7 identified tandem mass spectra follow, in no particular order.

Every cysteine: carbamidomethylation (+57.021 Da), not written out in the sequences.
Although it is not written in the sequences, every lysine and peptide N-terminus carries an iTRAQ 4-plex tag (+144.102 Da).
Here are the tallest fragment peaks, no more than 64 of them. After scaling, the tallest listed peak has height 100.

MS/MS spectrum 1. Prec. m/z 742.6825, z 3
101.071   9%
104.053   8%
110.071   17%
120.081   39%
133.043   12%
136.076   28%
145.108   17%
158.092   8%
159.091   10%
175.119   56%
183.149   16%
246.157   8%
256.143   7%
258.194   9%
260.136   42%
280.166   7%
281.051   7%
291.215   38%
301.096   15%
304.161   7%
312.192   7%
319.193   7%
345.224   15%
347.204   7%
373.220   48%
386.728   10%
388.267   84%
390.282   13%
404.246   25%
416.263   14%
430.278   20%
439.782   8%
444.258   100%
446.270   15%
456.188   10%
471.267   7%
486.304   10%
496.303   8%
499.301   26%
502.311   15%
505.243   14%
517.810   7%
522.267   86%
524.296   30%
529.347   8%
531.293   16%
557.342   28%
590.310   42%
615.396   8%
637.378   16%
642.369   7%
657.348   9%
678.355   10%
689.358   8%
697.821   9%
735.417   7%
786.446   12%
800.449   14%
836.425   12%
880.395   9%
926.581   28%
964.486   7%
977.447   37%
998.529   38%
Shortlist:
#1 SVVCPICASMPWGDPSYR, probability 0.90
Formula: C94[13C]3H148N25[15N]O28S3
Error: +3.0 ppm
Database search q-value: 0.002
Peaks accounted for:
m/z 175.119: y(1)
m/z 522.267: y(4)
m/z 880.395: y(7)
m/z 977.447: y(8)
m/z 430.278: b(3)
m/z 590.310: b(4)
m/z 800.449: b(6)
m/z 158.092: y(1)-17
m/z 505.243: y(4)-17
m/z 456.188: int PWGD
m/z 104.053: immonium M
m/z 133.043: immonium C(cam)
m/z 136.076: immonium Y
m/z 159.091: immonium W
m/z 145.108: cleaved tag

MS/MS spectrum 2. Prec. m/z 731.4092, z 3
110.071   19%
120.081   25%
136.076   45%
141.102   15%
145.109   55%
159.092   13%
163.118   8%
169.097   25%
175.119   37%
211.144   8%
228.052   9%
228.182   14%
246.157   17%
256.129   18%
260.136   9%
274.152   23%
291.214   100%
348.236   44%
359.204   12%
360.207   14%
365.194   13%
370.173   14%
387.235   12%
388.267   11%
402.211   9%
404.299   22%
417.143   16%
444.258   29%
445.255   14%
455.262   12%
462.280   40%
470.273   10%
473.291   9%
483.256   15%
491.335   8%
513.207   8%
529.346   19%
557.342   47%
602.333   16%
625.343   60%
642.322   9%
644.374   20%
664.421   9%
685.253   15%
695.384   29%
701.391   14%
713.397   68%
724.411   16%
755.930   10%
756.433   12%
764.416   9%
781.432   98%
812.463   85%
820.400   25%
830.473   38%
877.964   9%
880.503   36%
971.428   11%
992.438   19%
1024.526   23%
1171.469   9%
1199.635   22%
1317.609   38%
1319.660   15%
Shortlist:
#1 ELGLSSVPASGGLVGVYNGK, probability 0.99
Formula: C92[13C]6H162N24[15N]2O30
Error: -1.6 ppm
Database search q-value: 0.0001
Peaks accounted for:
m/z 291.214: y(1)
m/z 348.236: y(2)
m/z 462.280: y(3)
m/z 625.343: y(4)
m/z 724.411: y(5)
m/z 781.432: y(6)
m/z 880.503: y(7)
m/z 274.152: b(1)
m/z 387.235: b(2)
m/z 444.258: b(3)
m/z 557.342: b(4)
m/z 644.374: b(5)
m/z 830.473: b(7)
m/z 1199.635: b(12)
m/z 445.255: y(3)-17
m/z 713.397: b(6)-18
m/z 812.463: b(7)-18
m/z 246.157: a(1)
m/z 529.346: a(4)
m/z 141.102: int PA-28
m/z 169.097: int PA
m/z 256.129: int PAS
m/z 370.173: int PASGG
m/z 483.256: int PASGGL
m/z 136.076: immonium Y
m/z 145.109: cleaved tag

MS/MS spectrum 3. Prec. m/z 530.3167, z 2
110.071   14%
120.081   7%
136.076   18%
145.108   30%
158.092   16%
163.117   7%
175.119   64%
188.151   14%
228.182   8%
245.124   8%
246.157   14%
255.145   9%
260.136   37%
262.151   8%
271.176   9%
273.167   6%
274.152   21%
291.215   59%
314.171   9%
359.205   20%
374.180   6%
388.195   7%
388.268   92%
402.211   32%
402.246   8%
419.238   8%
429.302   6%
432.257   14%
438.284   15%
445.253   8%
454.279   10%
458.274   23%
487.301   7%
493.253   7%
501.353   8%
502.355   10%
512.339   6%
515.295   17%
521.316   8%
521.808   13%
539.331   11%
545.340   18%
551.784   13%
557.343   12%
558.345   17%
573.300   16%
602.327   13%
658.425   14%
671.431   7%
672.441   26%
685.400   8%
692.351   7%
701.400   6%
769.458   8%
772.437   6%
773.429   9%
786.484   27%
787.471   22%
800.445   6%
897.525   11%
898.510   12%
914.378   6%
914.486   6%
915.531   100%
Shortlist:
#1 EQIIGLSR, probability 0.90
Formula: C43[13C]3H82N13[15N]O14
Error: -1.6 ppm
Peaks accounted for:
m/z 175.119: y(1)
m/z 262.151: y(2)
m/z 432.257: y(4)
m/z 545.340: y(5)
m/z 658.425: y(6)
m/z 786.484: y(7)
m/z 274.152: b(1)
m/z 402.211: b(2)
m/z 515.295: b(3)
m/z 685.400: b(5)
m/z 158.092: y(1)-17
m/z 245.124: y(2)-17
m/z 769.458: y(7)-17
m/z 246.157: a(1)
m/z 487.301: a(3)
m/z 521.316: p-18^2+
m/z 521.808: p-17^2+
m/z 145.108: cleaved tag
Another precursor seems to contribute: QDTLVALR [z=2] - b(2) 388.195, b(4) 602.327, y(6) 672.441, b(5) 701.400, b(6) 772.437, y(7) 787.471

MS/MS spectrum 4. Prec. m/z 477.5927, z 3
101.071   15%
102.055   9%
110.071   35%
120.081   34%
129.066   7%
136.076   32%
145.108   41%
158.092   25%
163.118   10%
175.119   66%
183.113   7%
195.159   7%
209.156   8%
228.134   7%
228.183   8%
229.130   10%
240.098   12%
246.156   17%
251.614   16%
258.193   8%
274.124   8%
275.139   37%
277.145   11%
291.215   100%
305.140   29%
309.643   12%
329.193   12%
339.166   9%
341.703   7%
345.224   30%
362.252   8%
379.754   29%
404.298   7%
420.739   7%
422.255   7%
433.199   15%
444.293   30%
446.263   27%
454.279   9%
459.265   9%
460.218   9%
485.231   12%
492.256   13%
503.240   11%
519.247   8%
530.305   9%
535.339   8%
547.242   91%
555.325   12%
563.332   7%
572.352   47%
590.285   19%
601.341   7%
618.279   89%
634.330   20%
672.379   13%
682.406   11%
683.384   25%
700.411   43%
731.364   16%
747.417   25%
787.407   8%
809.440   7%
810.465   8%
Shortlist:
#1 CQNALQQVVAR, probability 0.99
Formula: C56[13C]3H103N20[15N]O18S
Error: -1.3 ppm
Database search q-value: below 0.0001
Peaks accounted for:
m/z 175.119: y(1)
m/z 246.156: y(2)
m/z 345.224: y(3)
m/z 444.293: y(4)
m/z 572.352: y(5)
m/z 700.411: y(6)
m/z 305.140: b(1)
m/z 433.199: b(2)
m/z 547.242: b(3)
m/z 618.279: b(4)
m/z 731.364: b(5)
m/z 158.092: y(1)-17
m/z 229.130: y(2)-17
m/z 555.325: y(5)-17
m/z 683.384: y(6)-17
m/z 277.145: a(1)
m/z 519.247: a(3)
m/z 590.285: a(4)
m/z 228.134: int QV
m/z 101.071: immonium Q
m/z 145.108: cleaved tag

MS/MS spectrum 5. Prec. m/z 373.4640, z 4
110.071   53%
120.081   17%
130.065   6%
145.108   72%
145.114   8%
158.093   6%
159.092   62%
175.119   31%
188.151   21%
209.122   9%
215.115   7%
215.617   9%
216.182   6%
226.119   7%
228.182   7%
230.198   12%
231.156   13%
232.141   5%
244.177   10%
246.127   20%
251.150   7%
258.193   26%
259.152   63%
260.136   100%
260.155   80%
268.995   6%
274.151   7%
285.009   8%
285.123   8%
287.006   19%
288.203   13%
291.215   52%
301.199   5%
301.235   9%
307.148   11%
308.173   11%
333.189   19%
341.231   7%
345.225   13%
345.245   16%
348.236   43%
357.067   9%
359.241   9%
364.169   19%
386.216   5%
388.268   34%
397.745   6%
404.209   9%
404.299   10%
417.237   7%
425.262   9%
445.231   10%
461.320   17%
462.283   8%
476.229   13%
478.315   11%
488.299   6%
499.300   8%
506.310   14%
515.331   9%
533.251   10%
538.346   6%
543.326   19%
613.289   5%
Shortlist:
#1 MAEHNLLLHLR, probability 0.90
Formula: C63[13C]3H111N20[15N]O16S
Error: -2.7 ppm
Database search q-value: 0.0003
Peaks accounted for:
m/z 175.119: y(1)
m/z 288.203: y(2)
m/z 425.262: y(3)
m/z 538.346: y(4)
m/z 476.229: b(3)
m/z 613.289: b(4)
m/z 307.148: b(4)^2+
m/z 364.169: b(5)^2+
m/z 158.093: y(1)-17
m/z 110.071: immonium H
m/z 145.108: cleaved tag

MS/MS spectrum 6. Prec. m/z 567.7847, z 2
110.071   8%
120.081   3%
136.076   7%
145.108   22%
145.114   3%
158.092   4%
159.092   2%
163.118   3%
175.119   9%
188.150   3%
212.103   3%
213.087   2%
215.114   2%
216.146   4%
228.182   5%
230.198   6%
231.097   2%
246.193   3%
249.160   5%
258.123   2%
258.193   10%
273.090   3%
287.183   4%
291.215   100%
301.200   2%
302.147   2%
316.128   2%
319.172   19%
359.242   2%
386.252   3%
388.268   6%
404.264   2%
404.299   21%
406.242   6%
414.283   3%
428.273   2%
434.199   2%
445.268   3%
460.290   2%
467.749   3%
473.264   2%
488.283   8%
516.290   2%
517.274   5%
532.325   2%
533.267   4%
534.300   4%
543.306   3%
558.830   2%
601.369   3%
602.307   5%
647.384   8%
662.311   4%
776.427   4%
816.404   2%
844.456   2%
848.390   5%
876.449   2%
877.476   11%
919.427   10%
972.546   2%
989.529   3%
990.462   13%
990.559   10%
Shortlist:
#1 AAWEVDSGR, probability 0.99
Formula: C46[13C]3H75N14[15N]O16
Error: -3.4 ppm
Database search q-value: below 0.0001
Peaks accounted for:
m/z 175.119: y(1)
m/z 319.172: y(3)
m/z 434.199: y(4)
m/z 533.267: y(5)
m/z 662.311: y(6)
m/z 848.390: y(7)
m/z 919.427: y(8)
m/z 216.146: b(1)
m/z 287.183: b(2)
m/z 473.264: b(3)
m/z 602.307: b(4)
m/z 816.404: b(6)
m/z 158.092: y(1)-17
m/z 215.114: y(2)-17
m/z 302.147: y(3)-17
m/z 188.150: a(1)
m/z 445.268: a(3)
m/z 159.092: immonium W
m/z 145.108: cleaved tag

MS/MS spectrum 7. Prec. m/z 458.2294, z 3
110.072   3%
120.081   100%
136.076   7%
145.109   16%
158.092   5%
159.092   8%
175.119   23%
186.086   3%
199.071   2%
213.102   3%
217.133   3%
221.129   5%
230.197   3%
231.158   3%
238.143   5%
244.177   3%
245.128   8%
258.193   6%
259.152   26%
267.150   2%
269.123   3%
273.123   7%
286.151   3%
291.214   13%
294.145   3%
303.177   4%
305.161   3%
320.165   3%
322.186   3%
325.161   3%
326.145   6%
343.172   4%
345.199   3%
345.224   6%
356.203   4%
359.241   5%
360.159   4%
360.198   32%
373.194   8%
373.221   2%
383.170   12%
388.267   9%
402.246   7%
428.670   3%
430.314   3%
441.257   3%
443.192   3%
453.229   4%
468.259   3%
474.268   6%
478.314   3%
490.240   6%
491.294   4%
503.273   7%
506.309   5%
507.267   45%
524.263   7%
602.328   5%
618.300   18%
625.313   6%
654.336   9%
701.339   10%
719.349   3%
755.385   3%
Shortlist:
#1 NPFDTFFGQR, probability 0.99
Formula: C61[13C]3H89N16[15N]O17
Error: -2.2 ppm
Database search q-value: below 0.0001
Peaks accounted for:
m/z 175.119: y(1)
m/z 303.177: y(2)
m/z 360.198: y(3)
m/z 507.267: y(4)
m/z 654.336: y(5)
m/z 755.385: y(6)
m/z 259.152: b(1)
m/z 356.203: b(2)
m/z 503.273: b(3)
m/z 618.300: b(4)
m/z 719.349: b(5)
m/z 158.092: y(1)-17
m/z 286.151: y(2)-17
m/z 343.172: y(3)-17
m/z 490.240: y(4)-17
m/z 701.339: b(5)-18
m/z 231.158: a(1)
m/z 186.086: int GQ
m/z 217.133: int PF-28
m/z 245.128: int PF
m/z 120.081: immonium F
m/z 145.109: cleaved tag

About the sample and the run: The sample is from Mus musculus. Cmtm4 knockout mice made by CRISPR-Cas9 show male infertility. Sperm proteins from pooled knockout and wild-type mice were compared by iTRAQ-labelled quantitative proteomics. Sample details: material: sperm; itraq mix: Cmtm4 knockout and wild type. The digesting enzyme was trypsin. Data acquired on Q Exactive.